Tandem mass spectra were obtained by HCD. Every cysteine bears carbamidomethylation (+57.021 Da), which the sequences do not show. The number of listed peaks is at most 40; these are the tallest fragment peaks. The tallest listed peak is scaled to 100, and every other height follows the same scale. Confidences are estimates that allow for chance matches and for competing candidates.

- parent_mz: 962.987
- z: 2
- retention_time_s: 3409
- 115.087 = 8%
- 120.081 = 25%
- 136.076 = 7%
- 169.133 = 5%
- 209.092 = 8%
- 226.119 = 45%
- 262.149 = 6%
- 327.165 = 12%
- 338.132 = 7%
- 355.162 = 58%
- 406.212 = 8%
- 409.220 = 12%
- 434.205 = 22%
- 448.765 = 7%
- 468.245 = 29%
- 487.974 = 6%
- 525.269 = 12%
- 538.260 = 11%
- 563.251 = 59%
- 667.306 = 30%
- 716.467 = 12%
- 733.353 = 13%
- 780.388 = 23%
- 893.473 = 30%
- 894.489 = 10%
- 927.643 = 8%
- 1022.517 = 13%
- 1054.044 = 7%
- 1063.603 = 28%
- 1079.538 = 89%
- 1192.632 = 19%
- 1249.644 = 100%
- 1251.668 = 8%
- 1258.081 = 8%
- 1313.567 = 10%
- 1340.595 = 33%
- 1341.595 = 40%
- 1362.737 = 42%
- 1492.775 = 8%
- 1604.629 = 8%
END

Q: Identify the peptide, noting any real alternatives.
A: [Gln->pyro-Glu]-QPPQELGLGELLEEFSR
Confidence: very high
Not ruled out: none

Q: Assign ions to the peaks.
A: y11 at 1249.644, y9 at 1079.538, b5 at 563.251, internal-PQE at 355.162, internal-PQ at 226.119, y12 at 1362.737, y5 at 667.306, y7 at 893.473, internal-PQEL at 468.245, imm(F) at 120.081, y6 at 780.388, b4 at 434.205, y10 at 1192.632, b7 at 733.353, y8 at 1022.517, y3 at 409.220, internal-PQELG at 525.269, y4 at 538.260, b2 at 209.092, a4 at 406.212, y2 at 262.149

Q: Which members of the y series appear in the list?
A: y2, y3, y4, y5, y6, y7, y8, y9, y10, y11 and y12.

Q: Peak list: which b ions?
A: b2, b4, b5 and b7.